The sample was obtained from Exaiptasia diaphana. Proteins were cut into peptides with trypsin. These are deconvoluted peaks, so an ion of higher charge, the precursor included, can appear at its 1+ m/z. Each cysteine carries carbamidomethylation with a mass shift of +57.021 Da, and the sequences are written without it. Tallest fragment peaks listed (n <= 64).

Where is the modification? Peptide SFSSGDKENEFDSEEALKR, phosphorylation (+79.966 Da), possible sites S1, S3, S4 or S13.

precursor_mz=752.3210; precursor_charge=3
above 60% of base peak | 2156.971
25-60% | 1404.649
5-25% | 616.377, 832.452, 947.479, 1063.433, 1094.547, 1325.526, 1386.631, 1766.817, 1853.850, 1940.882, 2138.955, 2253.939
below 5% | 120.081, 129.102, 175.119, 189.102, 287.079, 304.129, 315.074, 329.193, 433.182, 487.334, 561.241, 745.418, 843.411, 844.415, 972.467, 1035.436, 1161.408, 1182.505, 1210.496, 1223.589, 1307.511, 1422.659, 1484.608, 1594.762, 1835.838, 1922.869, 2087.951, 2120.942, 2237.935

Site assignment: S1 (S(ph)FSSGDKENEFDSEEALKR). The site that agrees with b2 at 315.074, y17 at 1940.882 and y18 at 2087.951 is S1 and not S3. Agreement with y16 at 1853.850, y17 at 1940.882 and y18 at 2087.951 is found for S1 but not for S4. When tested against y7 at 832.452, y8 at 947.479 and y17 at 1940.882, the placement at S1 holds and the placement at S13 does not.

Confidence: very likely
Fragment ions: 175.119 y1; 487.334 y4; 616.377 y5; 745.418 y6; 832.452 y7; 947.479 y8; 1094.547 y9; 1223.589 y10; 1594.762 y13; 1766.817 y15; 1853.850 y16; 1940.882 y17; 2087.951 y18; 315.074 b2; 1161.408 b10; 1835.838 y16-H2O; 1922.869 y17-H2O; 304.129 b3-H3PO4; 1063.433 b10-H3PO4; 1210.496 b11-H3PO4; 1325.526 b12-H3PO4; 287.079 a2; 120.081 imm. F